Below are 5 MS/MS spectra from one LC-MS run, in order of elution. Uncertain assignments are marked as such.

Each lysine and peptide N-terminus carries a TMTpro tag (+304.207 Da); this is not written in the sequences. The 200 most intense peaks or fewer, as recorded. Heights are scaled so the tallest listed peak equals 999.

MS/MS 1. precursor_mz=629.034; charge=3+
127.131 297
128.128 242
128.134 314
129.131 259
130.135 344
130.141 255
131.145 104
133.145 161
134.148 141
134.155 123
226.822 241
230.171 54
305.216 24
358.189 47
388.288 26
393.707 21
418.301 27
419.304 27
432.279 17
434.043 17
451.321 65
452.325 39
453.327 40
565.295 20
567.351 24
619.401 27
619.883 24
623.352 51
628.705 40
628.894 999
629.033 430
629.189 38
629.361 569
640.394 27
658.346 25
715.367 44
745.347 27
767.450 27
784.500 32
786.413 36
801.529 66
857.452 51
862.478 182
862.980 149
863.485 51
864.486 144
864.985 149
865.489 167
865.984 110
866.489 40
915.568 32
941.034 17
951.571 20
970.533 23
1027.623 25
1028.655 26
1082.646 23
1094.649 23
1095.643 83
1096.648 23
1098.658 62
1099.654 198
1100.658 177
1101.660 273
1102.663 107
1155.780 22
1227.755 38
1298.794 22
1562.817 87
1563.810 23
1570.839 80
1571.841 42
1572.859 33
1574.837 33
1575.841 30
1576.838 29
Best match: GD[-18.0106]GAAGAALNPKPR 85%; or something unlisted 15%
Annotation: 629.033 [parent+++] | 130.135 [reporter ion] | 128.134 [reporter ion] | 127.131 [reporter ion] | 129.131 [reporter ion] | 130.141 [reporter ion] | 128.128 [reporter ion] | 133.145 [reporter ion] | 134.148 [reporter ion] | 134.155 [reporter ion] | 131.145 [reporter ion] | 801.529 [y(4)] | 857.452 [b(8)] | 623.352 [parent-NH3+++] | 715.367 [b(6)] | 1227.755 [y(9)] | 786.413 [b(7)] | 915.568 [y(5)] | 784.500 [y(4)-NH3] | 1028.655 [y(6)] | 658.346 [b(5)] | 305.216 [cleaved tag] | 1082.646 [y(7)-NH3] | 970.533 [b(9)] | 1298.794 [y(10)]

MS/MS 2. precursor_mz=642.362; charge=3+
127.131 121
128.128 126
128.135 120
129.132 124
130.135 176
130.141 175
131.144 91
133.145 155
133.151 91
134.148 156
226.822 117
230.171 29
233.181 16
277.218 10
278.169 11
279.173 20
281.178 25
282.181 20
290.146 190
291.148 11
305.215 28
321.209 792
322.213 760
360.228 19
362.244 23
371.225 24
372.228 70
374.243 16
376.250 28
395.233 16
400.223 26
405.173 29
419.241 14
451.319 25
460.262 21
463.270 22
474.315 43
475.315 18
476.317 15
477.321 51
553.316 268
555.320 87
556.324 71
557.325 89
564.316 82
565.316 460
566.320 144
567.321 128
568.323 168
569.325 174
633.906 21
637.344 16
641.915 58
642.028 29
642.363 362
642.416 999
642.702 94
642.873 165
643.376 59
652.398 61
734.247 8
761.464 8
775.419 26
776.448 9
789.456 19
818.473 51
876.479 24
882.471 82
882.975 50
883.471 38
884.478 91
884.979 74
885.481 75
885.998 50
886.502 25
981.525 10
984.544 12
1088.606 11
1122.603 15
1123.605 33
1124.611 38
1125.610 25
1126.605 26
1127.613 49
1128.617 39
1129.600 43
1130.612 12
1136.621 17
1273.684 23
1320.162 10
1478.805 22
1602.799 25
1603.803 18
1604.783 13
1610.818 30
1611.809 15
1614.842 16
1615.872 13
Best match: AYIHAVEKN[+0.9840]DR 70%; or something unlisted 30%
Annotation: 642.363 [parent+++] | 290.146 [y(2)] | 130.135 [reporter ion] | 130.141 [reporter ion] | 134.148 [reporter ion] | 133.145 [reporter ion] | 128.128 [reporter ion] | 129.132 [reporter ion] | 127.131 [reporter ion] | 128.135 [reporter ion] | 642.702 [parent+++ 13C] | 131.144 [reporter ion] | 133.151 [reporter ion] | 652.398 [b(3)] | 818.473 [b(9)++] | 405.173 [y(3)] | 376.250 [b(1)] | 305.215 [cleaved tag] | 775.419 [y(10)++] | 1273.684 [y(8)] | 789.456 [b(4)] | 1136.621 [y(7)] | 395.233 [b(4)++] | 637.344 [y(8)++] | 419.241 [y(4)++] | 1088.606 [b(7)] | 291.148 [y(2) 13C] | 761.464 [a(4)]

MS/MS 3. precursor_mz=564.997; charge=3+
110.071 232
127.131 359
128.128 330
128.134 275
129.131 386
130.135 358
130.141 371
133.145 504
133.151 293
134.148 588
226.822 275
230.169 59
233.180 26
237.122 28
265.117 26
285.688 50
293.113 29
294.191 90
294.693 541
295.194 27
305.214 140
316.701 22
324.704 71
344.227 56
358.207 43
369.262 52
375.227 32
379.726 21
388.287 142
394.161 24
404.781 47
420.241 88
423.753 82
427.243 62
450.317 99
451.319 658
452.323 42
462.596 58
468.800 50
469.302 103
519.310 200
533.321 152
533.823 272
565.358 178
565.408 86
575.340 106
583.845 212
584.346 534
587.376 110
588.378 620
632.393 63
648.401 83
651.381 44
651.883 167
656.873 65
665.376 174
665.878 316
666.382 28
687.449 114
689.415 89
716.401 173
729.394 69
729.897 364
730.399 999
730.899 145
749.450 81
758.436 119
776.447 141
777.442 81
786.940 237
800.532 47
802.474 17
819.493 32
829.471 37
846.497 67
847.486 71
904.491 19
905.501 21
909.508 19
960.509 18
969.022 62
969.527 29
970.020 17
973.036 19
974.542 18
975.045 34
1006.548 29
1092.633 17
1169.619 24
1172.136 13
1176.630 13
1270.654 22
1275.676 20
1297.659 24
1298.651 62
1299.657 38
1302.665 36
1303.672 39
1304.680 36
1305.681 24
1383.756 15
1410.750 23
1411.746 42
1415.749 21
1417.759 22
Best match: DVLGSAPTGT[-18.0106]GK 80%; or DVLGSAPT[-18.0106]GTGK 5%; or something unlisted 15%
Annotation under the best match: 451.319 [y(1)] | 134.148 [reporter ion] | 133.145 [reporter ion] | 129.131 [reporter ion] | 130.141 [reporter ion] | 127.131 [reporter ion] | 130.135 [reporter ion] | 128.128 [reporter ion] | 133.151 [reporter ion] | 128.134 [reporter ion] | 519.310 [b(2)] | 776.447 [b(5)] | 305.214 [cleaved tag] | 758.436 [b(5)-H2O] | 689.415 [b(4)] | 420.241 [b(1)] | 648.401 [y(4)] | 423.753 [y(6)++] | 749.450 [y(5)] | 847.486 [b(6)] | 324.704 [y(4)++] | 846.497 [y(6)] | 632.393 [b(3)] | 452.323 [y(1) 13C] | 829.471 [b(6)-H2O] | 375.227 [y(5)++] | 819.493 [a(6)]

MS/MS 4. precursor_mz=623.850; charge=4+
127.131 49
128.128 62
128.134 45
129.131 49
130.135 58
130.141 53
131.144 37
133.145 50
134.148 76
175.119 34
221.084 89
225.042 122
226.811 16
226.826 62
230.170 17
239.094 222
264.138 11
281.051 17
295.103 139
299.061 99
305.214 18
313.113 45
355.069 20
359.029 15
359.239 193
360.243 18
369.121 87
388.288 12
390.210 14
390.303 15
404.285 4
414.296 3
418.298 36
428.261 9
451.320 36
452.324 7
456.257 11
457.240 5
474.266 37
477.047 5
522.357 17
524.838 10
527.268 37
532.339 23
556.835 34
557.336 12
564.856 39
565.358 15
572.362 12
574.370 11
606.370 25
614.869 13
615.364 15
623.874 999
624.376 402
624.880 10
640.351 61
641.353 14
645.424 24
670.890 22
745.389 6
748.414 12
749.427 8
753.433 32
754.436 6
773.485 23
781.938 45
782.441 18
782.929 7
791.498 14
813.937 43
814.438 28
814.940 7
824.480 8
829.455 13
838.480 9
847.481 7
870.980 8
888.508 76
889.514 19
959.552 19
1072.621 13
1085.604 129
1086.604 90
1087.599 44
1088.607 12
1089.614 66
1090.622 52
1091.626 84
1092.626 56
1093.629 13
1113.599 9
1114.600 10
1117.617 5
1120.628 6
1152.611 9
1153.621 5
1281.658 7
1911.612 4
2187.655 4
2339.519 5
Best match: LM[+15.9949]DKVEN[+0.9840]GNIILHTNR 80%; or LM[+15.9949]DKVENGN[+0.9840]IILHTNR 15%
Annotation under the best match: 134.148 [reporter ion] | 128.128 [reporter ion] | 640.351 [y(5)] | 130.135 [reporter ion] | 130.141 [reporter ion] | 133.145 [reporter ion] | 127.131 [reporter ion] | 129.131 [reporter ion] | 128.134 [reporter ion] | 813.937 [b(9)++] | 131.144 [reporter ion] | 527.268 [y(4)] | 418.298 [b(1)] | 175.119 [y(1)] | 556.835 [b(4)++] | 753.433 [y(6)] | 814.438 [b(9)++ 13C] | 606.370 [b(5)++] | 670.890 [b(6)++] | 305.214 [cleaved tag] | 390.303 [a(1)] | 390.210 [y(3)] | 641.353 [y(5) 13C] | 557.336 [b(4)++ 13C] | 264.138 [y(4)++] | 1152.611 [y(10)] | 814.940 [b(9)++ 13C2] | 1281.658 [y(11)] | 754.436 [y(6) 13C] | 1153.621 [y(10) 13C]

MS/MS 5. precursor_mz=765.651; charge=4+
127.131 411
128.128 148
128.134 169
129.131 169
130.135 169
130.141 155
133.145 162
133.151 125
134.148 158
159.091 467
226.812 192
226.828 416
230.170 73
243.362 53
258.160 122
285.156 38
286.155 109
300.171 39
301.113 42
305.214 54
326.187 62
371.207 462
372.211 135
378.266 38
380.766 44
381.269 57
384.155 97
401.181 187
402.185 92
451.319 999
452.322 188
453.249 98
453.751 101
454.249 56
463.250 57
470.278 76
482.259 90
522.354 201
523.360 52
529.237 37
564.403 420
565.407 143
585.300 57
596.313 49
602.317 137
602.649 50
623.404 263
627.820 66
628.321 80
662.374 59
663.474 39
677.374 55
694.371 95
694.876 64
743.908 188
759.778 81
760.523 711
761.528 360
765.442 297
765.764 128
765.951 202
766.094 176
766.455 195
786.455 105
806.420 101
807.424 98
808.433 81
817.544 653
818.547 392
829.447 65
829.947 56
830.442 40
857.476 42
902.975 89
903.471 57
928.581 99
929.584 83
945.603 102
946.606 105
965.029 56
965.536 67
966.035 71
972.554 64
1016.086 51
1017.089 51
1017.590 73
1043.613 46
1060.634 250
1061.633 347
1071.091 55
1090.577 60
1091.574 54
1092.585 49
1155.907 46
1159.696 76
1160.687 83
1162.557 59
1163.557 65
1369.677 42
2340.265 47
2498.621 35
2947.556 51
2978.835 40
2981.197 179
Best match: VDSSM[+15.9949]N[+0.9840]KVGNFMDDSAITAK 85%; or something unlisted 15%
Annotation: 451.319 [y(1)] | 127.131 [reporter ion] | 623.404 [y(3)] | 522.354 [y(2)] | 743.908 [b(8)++] | 452.322 [y(1) 13C] | 128.134 [reporter ion] | 130.135 [reporter ion] | 129.131 [reporter ion] | 133.145 [reporter ion] | 134.148 [reporter ion] | 130.141 [reporter ion] | 128.128 [reporter ion] | 133.151 [reporter ion] | 694.371 [b(7)++] | 902.975 [b(11)++] | 628.321 [y(9)++] | 829.447 [b(10)++] | 694.876 [b(7)++ 13C] | 1162.557 [b(16)++] | 903.471 [b(11)++ 13C] | 829.947 [b(10)++ 13C] | 305.214 [cleaved tag] | 523.360 [y(2) 13C] | 830.442 [b(10)++ 13C2]

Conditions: Proteins were subjected to digestion with trypsin. Measured on Orbitrap Fusion Lumos.